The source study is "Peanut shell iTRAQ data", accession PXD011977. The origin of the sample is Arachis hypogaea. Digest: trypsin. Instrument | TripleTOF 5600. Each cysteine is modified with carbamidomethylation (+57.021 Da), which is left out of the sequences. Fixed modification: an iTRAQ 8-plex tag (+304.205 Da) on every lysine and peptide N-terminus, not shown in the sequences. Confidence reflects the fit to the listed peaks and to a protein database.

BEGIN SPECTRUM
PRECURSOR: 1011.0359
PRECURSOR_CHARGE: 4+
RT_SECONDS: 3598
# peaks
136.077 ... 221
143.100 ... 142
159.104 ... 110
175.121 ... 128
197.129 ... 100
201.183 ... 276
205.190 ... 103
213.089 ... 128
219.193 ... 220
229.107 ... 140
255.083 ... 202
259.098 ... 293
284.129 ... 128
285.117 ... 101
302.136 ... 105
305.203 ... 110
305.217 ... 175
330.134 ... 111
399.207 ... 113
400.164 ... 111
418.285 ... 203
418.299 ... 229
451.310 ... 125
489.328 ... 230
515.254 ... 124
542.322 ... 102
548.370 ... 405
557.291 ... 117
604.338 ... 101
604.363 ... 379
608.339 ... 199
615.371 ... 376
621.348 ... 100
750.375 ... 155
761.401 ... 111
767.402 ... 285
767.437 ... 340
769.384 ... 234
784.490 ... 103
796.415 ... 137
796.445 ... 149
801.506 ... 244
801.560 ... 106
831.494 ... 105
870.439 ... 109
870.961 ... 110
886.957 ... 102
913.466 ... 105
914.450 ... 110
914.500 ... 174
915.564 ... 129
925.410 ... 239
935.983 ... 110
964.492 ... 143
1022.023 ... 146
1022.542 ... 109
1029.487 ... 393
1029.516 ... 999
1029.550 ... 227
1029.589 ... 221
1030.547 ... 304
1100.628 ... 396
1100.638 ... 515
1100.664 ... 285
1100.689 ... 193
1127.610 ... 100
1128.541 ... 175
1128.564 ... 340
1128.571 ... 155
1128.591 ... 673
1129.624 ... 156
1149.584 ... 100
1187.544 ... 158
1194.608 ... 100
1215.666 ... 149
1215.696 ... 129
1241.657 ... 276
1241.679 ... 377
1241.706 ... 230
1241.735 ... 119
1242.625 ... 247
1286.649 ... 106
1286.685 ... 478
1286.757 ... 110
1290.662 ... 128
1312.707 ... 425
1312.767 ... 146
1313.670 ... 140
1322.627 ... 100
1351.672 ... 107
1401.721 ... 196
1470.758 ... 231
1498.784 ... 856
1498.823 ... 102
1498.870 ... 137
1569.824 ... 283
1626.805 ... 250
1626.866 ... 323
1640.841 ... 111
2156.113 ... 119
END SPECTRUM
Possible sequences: {"IADYFDVIAGTSTGGLITAMLGAPDANANNPRPK isolated at M+1": "uncertain", "IADYFDVIAGTSTGGLIAAMLGAPDDNATNPRPK": "outside chance"}
The evidence is split between these peptides.
Fragment assignments for the leading candidate: immonium Y (136.077); b1 (418.299); y1 (451.310); b2 (489.328); y7-NH3++ (542.322); y2 (548.370); b3 (604.363); b4 (767.437); y4-NH3 (784.490); b5 (914.500); y5 (915.564); b6 (1029.516); y7 (1100.638); b7 (1128.591); b8 (1241.679); b9 (1312.707); b11 (1470.758); b13-H2O (1640.841)